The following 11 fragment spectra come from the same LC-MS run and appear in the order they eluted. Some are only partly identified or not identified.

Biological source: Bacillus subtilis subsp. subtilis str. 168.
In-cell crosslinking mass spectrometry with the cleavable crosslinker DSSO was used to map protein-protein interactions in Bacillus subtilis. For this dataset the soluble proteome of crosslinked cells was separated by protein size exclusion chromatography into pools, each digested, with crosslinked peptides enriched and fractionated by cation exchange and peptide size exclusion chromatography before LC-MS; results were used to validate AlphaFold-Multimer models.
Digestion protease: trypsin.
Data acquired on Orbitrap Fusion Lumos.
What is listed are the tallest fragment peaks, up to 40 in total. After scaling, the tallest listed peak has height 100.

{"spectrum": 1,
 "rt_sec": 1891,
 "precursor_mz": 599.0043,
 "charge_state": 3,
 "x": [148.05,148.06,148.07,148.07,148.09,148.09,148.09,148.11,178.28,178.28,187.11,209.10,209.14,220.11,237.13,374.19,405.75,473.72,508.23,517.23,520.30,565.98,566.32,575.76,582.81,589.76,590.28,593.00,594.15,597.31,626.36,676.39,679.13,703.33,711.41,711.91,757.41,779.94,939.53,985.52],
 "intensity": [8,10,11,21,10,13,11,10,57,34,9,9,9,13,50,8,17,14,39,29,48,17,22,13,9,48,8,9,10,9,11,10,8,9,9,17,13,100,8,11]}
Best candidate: VHHAVAAAVEHAALTAVK
Estimated probability: 90%
Annotated peaks: [(779.94, "y16 2+"), (237.13, "b2"), (520.30, "y16 3+"), (566.32, "y17 3+ iso1"), (405.75, "y8 2+"), (565.98, "y17 3+"), (757.41, "b8"), (985.52, "b10"), (626.36, "y13 2+"), (597.31, "b12 2+"), (593.00, "prec-H2O 3+"), (209.14, "a2"), (711.41, "y15 2+"), (374.19, "b3"), (939.53, "y9")]

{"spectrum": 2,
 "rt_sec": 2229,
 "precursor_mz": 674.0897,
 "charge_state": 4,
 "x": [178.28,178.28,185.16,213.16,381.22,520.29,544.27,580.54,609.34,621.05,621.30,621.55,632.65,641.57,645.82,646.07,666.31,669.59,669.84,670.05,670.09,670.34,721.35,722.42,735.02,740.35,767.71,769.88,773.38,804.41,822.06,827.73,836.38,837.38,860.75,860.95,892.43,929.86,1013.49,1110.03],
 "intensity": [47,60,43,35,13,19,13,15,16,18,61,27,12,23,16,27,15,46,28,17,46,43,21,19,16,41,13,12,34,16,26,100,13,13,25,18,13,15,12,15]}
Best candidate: IVYVGHELPNRAEEIHTIDC[+71.0371]EGK
Estimated probability: 90%
Annotated peaks: [(827.73, "y21 3+"), (670.09, "prec-NH3 4+ iso1"), (669.59, "prec-H2O 4+"), (670.34, "prec-NH3 4+ iso2"), (185.16, "a2"), (740.35, "y19 3+"), (213.16, "b2"), (773.38, "y20 3+"), (669.84, "prec-NH3 4+"), (646.07, "y22 4+ iso1"), (860.75, "y22 3+"), (721.35, "y18 3+"), (860.95, "b15 2+"), (621.05, "y21 4+"), (804.41, "b14 2+"), (645.82, "y22 4+"), (1110.03, "y19 2+"), (837.38, "y7 iso1"), (836.38, "y7"), (632.65, "y16 3+")]

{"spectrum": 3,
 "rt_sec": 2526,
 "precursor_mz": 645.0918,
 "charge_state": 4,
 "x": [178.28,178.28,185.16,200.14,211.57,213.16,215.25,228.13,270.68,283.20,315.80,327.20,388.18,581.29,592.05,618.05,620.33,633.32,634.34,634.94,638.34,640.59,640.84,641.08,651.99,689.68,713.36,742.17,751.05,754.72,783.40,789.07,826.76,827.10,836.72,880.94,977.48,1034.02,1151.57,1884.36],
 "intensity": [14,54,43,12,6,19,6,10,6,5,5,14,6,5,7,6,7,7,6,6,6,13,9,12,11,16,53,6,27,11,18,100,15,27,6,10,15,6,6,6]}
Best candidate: VLNIAIGHHTLGC[+71.0371]IESSERESIK
Estimated probability: 90%
Annotated peaks: [(789.07, "y21 3+"), (713.36, "y19 3+"), (185.16, "a2"), (751.05, "y20 3+"), (827.10, "y22 3+ iso1"), (213.16, "b2"), (689.68, "y18 3+"), (977.48, "y17 2+"), (826.76, "y22 3+"), (327.20, "b3"), (640.59, "prec-H2O 4+"), (200.14, "internal LN-CO"), (651.99, "y17 3+"), (228.13, "internal LN"), (640.84, "prec-NH3 4+"), (620.33, "y22 4+"), (592.05, "y21 4+"), (1034.02, "y18 2+")]

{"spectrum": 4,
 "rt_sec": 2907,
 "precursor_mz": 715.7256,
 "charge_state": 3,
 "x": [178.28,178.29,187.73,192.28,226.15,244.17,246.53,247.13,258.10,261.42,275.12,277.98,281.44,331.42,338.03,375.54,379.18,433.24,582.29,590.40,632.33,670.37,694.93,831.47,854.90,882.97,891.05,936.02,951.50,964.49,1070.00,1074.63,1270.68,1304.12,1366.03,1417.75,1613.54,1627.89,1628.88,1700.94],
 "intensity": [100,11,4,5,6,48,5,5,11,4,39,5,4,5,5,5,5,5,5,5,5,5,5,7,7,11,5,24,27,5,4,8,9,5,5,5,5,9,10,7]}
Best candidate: HHPLFPENVPVHGLVIDPK
Estimated probability: 60%
Annotated peaks: [(244.17, "y2"), (275.12, "b2"), (951.50, "b17 2+"), (936.02, "y17 2+"), (1074.63, "y10"), (226.15, "y2-H2O"), (632.33, "b5"), (247.13, "a2")]

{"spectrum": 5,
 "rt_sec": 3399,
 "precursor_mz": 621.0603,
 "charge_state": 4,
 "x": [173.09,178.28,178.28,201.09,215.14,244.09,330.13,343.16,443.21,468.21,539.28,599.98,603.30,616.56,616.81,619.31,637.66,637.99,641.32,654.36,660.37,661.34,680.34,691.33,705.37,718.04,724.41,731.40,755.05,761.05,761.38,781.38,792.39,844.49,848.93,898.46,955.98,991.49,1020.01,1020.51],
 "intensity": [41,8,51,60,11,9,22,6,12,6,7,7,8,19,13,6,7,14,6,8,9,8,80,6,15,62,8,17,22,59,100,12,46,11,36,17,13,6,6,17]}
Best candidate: AEELGADVIC[+71.0371]FGHSHIAGSEVLR
Estimated probability: 90%
Annotated peaks: [(761.38, "y21 3+ iso1"), (680.34, "y19 3+"), (718.04, "y20 3+"), (201.09, "b2"), (761.05, "y21 3+"), (792.39, "y14 2+"), (173.09, "a2"), (848.93, "y15 2+"), (330.13, "b3"), (616.56, "prec-H2O 4+"), (731.40, "y7"), (705.37, "y13 2+"), (637.99, "y17 3+ iso1"), (616.81, "prec-NH3 4+"), (955.98, "y17 2+"), (443.21, "b4"), (844.49, "y8"), (660.37, "y6"), (244.09, "internal GAD"), (603.30, "y22 4+"), (661.34, "y18 3+"), (637.66, "y17 3+"), (1020.01, "y19 2+"), (991.49, "y18 2+"), (343.16, "internal GADV")]

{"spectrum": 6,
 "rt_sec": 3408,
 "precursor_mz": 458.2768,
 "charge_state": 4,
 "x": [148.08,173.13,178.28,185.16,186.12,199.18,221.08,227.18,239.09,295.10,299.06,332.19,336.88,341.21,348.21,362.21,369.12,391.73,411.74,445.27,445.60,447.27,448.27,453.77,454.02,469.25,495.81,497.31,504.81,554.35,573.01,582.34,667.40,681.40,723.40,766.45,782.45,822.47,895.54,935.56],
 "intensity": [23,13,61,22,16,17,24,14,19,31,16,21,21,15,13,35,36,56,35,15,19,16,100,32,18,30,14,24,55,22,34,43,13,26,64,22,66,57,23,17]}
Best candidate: LGKPTPEVILTVLHAGGK
Estimated probability: 99%
Annotated peaks: [(448.27, "y9 2+"), (782.45, "y8"), (723.40, "b7"), (822.47, "b8"), (391.73, "y8 2+"), (504.81, "y10 2+"), (582.34, "y6"), (362.21, "b7 2+"), (411.74, "b8 2+"), (573.01, "y17 3+"), (453.77, "prec-H2O 4+"), (469.25, "y5"), (681.40, "y7"), (497.31, "b5"), (895.54, "y9"), (554.35, "y11 2+"), (766.45, "y15 2+"), (336.88, "y10 3+"), (332.19, "y4"), (445.60, "y13 3+ iso1"), (454.02, "prec-NH3 4+"), (199.18, "internal IL-CO"), (935.56, "b9"), (186.12, "y2-H2O"), (341.21, "y7 2+"), (445.27, "y13 3+"), (495.81, "y10-H2O 2+"), (227.18, "internal IL"), (667.40, "y13 2+")]

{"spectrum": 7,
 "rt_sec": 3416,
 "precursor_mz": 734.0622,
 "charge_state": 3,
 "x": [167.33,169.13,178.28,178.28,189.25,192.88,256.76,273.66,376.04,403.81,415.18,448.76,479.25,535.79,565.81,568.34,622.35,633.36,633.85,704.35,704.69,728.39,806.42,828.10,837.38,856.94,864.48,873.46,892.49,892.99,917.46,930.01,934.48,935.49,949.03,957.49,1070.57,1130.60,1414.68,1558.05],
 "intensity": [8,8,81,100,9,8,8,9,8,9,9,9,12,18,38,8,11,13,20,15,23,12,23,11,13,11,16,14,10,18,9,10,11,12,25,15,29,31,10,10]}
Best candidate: GGNLLDHIHLPVQSGSSEVLK
Estimated probability: 90%
Annotated peaks: [(565.81, "y11 2+"), (1130.60, "y11"), (1070.57, "b10"), (806.42, "y8"), (633.85, "b12 2+"), (535.79, "b10 2+"), (957.49, "b9"), (873.46, "y16 2+"), (728.39, "prec-NH3 3+"), (479.25, "b9 2+"), (935.49, "y9 iso1"), (934.48, "y9"), (622.35, "y12 2+"), (856.94, "b17 2+"), (930.01, "y17 2+"), (917.46, "y9-NH3")]

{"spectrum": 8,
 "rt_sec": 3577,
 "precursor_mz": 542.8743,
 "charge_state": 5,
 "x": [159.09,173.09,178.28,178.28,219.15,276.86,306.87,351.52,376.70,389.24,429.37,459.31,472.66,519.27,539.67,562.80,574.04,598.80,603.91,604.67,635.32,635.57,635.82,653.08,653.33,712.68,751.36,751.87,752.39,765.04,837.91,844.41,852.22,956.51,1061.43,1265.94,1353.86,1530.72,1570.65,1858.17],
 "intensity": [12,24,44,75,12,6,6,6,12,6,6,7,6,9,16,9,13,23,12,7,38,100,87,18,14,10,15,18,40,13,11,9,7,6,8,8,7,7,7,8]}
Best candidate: TAFVGVHTGHLGFYADWVPHEIEK
Estimated probability: 60%
Annotated peaks: [(752.39, "y6"), (173.09, "b2"), (376.70, "y6 2+"), (159.09, "immonium W"), (712.68, "y18 3+"), (519.27, "y8 2+"), (389.24, "y3")]

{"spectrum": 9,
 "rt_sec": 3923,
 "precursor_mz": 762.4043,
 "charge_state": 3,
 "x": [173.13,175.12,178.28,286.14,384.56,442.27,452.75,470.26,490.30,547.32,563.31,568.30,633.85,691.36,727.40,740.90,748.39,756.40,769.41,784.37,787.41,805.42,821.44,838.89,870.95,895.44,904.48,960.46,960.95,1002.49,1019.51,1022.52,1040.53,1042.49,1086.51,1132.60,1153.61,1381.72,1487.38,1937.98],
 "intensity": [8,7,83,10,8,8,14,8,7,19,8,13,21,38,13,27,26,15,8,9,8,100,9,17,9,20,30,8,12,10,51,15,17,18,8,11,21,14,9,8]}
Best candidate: GIDALKEPESLLDVGNSGTTIR
Estimated probability: 99%
Annotated peaks: [(805.42, "y8"), (1019.51, "y10"), (691.36, "b13 2+"), (904.48, "y9"), (740.90, "b14 2+"), (748.39, "y7"), (633.85, "b12 2+"), (1153.61, "b11"), (547.32, "y5"), (1040.53, "b10"), (756.40, "prec-H2O 3+"), (1022.52, "b10-H2O"), (1381.72, "b13"), (452.75, "y9 2+"), (568.30, "b11-H2O 2+"), (727.40, "b7"), (1132.60, "y11"), (286.14, "b3"), (1002.49, "y10-NH3"), (442.27, "a5"), (470.26, "b5"), (787.41, "y8-H2O"), (769.41, "b15 2+"), (490.30, "y4"), (175.12, "y1")]

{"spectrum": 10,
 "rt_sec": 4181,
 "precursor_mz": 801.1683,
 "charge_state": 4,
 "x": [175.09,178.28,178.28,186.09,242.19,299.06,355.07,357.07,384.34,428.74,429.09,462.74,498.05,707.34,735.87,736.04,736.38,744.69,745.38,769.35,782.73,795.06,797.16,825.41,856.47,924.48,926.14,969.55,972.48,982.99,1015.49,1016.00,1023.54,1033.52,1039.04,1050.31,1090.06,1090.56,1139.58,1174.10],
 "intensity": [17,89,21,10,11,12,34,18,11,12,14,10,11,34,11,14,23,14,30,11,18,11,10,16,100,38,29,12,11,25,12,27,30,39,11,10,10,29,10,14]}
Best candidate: ANLKPGDEVVITYMEHHANIIPWQQAVK
Estimated probability: 90%
Annotated peaks: [(856.47, "y7"), (1033.52, "y17 2+"), (924.48, "b9"), (707.34, "b19 3+"), (1023.54, "b10"), (982.99, "y16 2+"), (782.73, "b21 3+"), (825.41, "b8"), (428.74, "y7 2+"), (969.55, "y8"), (242.19, "internal LK"), (186.09, "b2"), (1090.06, "y18 2+"), (1139.58, "y19 2+"), (462.74, "b9 2+")]

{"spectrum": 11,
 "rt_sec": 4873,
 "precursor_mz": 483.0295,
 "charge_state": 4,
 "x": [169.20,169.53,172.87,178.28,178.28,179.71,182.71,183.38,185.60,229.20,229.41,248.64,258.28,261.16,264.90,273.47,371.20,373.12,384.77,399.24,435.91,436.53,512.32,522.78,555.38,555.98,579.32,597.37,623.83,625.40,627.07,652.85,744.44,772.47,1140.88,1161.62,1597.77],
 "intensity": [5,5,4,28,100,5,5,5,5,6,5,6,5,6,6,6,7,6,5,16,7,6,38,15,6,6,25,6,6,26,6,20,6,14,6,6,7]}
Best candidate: RLELLFLANDFLIHSK
Estimated probability: 99%
Annotated peaks: [(512.32, "b4"), (625.40, "b5"), (579.32, "y10 2+"), (652.85, "y11 2+"), (399.24, "b3"), (522.78, "y9 2+"), (772.47, "b6"), (371.20, "y3"), (744.44, "y6"), (597.37, "y5")]